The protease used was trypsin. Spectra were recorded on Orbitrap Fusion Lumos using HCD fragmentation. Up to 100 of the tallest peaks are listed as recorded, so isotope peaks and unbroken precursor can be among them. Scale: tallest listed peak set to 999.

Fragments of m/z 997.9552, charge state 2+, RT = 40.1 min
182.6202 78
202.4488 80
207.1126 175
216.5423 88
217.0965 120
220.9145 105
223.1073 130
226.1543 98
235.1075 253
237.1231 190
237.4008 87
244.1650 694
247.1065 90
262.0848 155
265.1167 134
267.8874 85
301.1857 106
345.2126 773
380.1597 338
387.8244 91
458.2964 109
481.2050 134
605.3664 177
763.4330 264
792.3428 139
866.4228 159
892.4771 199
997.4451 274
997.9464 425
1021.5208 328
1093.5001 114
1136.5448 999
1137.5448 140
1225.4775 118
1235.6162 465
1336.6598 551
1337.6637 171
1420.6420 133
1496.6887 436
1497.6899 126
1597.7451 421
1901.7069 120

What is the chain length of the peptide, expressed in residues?
17 amino acid residues.

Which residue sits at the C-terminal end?
That is lysine (K).

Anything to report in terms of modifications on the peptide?
Yes. Mods: carbamidomethylation on C5.

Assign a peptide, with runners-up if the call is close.
1. FSYTC[Carbamidomethyl]TVDEEGTFITPK, 99%

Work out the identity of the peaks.
y10 1136.5448, y3 345.2126, y2 244.1650, y12 1336.6598, y11 1235.6162, y13 1496.6887, y14 1597.7451, b3-H2O 380.1597, y9 1021.5208, y7 763.4330, b2 235.1075, y8 892.4771, internal YT-CO 237.1231, y5 605.3664, a2 207.1126, y12 13C 1337.6637, internal TC[Carbamidomethyl] 262.0848, y10 13C 1137.5448, internal YT 265.1167, b4-H2O 481.2050, y13 13C 1497.6899, b2-H2O 217.0965, y4 458.2964, y2-H2O 226.1543, internal YT-H2O 247.1065

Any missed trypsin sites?
No site was missed.

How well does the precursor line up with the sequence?
The m/z calculates to 997.9562, so the error is -1.0 ppm.

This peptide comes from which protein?
FAD-binding FR-type domain-containing protein (CTHT_0067640, G0SGU8, Chaetomium thermophilum), residues 289 to 305.